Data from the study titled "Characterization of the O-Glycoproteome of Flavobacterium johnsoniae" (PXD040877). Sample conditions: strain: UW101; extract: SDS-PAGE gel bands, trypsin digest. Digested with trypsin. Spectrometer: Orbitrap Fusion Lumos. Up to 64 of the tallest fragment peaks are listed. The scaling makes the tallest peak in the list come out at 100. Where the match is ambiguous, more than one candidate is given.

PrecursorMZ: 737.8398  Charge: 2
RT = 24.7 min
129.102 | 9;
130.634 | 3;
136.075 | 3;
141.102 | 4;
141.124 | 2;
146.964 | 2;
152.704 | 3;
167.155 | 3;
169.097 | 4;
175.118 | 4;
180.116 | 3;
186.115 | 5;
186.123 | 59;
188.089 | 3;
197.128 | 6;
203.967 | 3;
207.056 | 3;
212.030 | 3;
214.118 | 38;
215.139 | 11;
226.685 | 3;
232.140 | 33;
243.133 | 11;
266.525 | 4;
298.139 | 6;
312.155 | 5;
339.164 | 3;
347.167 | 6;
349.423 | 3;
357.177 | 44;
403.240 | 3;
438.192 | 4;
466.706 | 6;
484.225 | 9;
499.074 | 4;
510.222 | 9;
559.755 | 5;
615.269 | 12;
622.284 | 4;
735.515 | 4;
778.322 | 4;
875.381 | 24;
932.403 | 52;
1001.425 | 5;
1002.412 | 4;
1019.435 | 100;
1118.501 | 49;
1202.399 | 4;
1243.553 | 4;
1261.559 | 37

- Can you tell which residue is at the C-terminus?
  Arginine, R.

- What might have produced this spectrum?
  NVE[Methyl]VSGPYMHDGR, 90%

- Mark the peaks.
  y9 1019.44, a2 186.12, y8 932.40, y10 1118.50, b3 357.18, b2 214.12, y11 1261.56, y2 232.14, y7 875.38, y5 615.27, internal VE[Methyl]-CO 215.14, internal VE[Methyl] 243.13, y9++ 510.22, y4 484.23, y3 347.17, y8++ 466.71, y10++ 559.76, y9-H2O 1001.43, y9-NH3 1002.41, b11 1243.55, y7++ 438.19, y6 778.32, y1 175.12, b3-H2O 339.16, immonium Y 136.08